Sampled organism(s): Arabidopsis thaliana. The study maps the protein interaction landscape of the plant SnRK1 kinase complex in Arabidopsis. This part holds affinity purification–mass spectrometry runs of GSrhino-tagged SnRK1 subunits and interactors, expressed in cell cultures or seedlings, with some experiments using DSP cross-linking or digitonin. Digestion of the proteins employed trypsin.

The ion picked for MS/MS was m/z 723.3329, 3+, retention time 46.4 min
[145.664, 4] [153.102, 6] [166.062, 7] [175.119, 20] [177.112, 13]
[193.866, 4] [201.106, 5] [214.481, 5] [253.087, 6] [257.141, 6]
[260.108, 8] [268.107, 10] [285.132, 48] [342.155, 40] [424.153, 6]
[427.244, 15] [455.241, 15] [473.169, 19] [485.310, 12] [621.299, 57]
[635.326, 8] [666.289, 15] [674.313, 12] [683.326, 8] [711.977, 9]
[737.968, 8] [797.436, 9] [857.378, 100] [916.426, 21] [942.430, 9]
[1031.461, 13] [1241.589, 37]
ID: FHGLPMEDPLDHLDNFDR (99%)
Chemical formula: C96H138N26O30S; Precursor mass error: -1.1 ppm; Matched intensity: 78%; Cleavages seen: 10 of 17; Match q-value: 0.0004; Observed mass: 2166.977 Da; Stretches of unproven order: P5-M6, E7-D8, P9-L10, H12-L13, D14-D17
Peak labels: y1 (175.12) | a2 (257.14) | b2 (285.13) | b3 (342.16) | a4 (427.24) | b4 (455.24) | PMED internal (473.17) | y10 2+ (621.30) | y5 (666.29) | y17 3+ (674.31) | b6 (683.33) | y14 2+ (857.38) | y7 (916.43) | y16 2+ (942.43) | y8 (1031.46) | y10 (1241.59)